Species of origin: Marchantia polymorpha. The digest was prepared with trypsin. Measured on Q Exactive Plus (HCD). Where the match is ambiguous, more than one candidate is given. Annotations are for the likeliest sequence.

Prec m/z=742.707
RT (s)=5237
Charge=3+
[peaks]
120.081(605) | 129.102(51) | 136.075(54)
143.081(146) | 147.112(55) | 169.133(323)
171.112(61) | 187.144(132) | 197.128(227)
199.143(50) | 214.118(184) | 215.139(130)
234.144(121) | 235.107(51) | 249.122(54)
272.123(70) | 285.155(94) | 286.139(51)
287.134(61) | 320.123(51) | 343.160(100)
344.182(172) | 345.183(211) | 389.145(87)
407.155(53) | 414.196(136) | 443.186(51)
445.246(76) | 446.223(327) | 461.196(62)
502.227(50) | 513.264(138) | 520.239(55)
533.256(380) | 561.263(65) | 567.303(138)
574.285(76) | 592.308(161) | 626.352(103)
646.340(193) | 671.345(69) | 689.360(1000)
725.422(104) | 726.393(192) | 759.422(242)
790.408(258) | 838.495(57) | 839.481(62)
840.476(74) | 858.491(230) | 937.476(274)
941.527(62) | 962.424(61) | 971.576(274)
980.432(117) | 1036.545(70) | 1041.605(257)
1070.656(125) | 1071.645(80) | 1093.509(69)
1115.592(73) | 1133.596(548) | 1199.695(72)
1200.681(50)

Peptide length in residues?
Number of residues: 21.

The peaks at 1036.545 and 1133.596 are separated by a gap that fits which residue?
The difference is 97.051, which corresponds to proline (P), residue mass 97.053.

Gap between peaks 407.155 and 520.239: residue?
Observed 113.084, residue mass 113.084, matched to leucine or isoleucine (L/I).

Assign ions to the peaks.
120.081 immonium F, 129.102 y1-H2O, 136.075 immonium Y, 147.112 y1, 169.133 int(PV-CO), 197.128 int(PV), 235.107 int(FS), 249.122 int(FT), 287.134 int(SQA), 320.123 b3, 345.183 y6 2+, 389.145 b4-H2O, 407.155 b4, 445.246 int(PVFT), 502.227 b5-H2O, 520.239 b5, 567.303 y10 2+, 592.308 y5, 689.360 y6, 790.408 y7, 937.476 y8, 962.424 b10-H2O, 980.432 b10, 1036.545 y9, 1093.509 b11, 1115.592 y10-H2O, 1133.596 y10

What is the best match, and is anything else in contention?
GDFSLSSSQALPVFTPPGQYK, probability 0.99